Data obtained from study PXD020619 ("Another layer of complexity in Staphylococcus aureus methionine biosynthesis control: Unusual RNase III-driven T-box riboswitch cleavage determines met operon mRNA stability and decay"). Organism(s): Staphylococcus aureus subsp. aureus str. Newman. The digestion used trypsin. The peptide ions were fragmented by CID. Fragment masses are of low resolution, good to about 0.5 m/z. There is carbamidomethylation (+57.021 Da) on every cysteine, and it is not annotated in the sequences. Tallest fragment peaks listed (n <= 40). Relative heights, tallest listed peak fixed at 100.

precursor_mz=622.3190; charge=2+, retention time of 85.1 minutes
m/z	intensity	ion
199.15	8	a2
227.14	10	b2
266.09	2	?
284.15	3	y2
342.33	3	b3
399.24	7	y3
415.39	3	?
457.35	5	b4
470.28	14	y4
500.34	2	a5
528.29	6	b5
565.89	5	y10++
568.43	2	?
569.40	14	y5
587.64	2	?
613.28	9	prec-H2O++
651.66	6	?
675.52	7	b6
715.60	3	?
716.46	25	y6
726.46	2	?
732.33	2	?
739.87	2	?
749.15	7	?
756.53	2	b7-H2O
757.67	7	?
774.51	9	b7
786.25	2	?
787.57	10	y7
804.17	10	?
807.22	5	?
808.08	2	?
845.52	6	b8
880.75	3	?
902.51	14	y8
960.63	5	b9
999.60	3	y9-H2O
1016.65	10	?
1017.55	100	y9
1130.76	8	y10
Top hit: ILDDAFVADEK(+8), very high, 99%
PTMs: a heavy SILAC label on K11; Chemical formula: C49[13C]6H86N10[15N]2O20; Calculated monoisotopic mass: 1242.6223 Da; Mass error: +0.9 ppm; Share of listed intensity explained: 79%; Backbone bonds with an ion: 9 of 10; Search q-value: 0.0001; Source protein: Adenylosuccinate synthetase (purA, P65884); Precursor neutral mass: 1242.623 Da